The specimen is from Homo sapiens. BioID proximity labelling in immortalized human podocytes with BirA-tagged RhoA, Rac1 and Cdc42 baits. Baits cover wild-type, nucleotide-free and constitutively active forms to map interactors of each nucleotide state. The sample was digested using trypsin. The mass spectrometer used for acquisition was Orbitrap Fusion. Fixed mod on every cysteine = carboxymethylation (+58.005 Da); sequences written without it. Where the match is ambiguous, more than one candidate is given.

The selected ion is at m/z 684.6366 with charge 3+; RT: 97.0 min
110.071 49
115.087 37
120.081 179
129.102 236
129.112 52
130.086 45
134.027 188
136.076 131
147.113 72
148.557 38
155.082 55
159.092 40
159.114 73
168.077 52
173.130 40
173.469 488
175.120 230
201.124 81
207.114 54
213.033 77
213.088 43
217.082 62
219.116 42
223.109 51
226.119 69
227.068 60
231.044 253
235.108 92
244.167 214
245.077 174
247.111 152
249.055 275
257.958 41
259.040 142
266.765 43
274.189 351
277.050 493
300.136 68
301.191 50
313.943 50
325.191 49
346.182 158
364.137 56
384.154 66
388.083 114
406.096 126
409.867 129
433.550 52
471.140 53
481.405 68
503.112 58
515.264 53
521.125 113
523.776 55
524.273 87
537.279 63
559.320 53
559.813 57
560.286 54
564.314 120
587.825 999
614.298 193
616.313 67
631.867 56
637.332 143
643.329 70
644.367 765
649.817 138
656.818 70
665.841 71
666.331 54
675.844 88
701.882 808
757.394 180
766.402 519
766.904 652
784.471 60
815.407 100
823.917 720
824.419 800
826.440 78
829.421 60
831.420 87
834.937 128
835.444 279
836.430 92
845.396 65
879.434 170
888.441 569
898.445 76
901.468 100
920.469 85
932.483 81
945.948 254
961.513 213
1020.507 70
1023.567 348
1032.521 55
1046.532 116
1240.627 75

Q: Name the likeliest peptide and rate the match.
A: CDEDEDIGRPQVFSEVR - 99%

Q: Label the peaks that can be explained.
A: 120.081 -> Imm-F | 134.027 -> a1 | 175.120 -> y1 | 207.114 -> int(FS-28) | 217.082 -> int(SE) | 226.119 -> int(PQ) | 227.068 -> int(DE-18) | 235.108 -> int(FS) | 245.077 -> int(DE) | 249.055 -> a2 | 259.040 -> b2-18 | 274.189 -> y2 | 277.050 -> b2 | 325.191 -> int(PQV) | 388.083 -> b3-18 | 406.096 -> b3 | 503.112 -> b4-18 | 521.125 -> b4 | 559.320 -> y9^2 | 587.825 -> y10^2 | 637.332 -> y5 | 644.367 -> y11^2 | 701.882 -> y12^2 | 757.394 -> y13-18^2 | 766.402 -> y13^2 | 766.904 -> y13^2 M+1 | 815.407 -> y14-17^2 | 823.917 -> y14^2 | 824.419 -> y14^2 M+1 | 879.434 -> y15-18^2 | 888.441 -> y15^2 | 945.948 -> y16^2 | 961.513 -> y8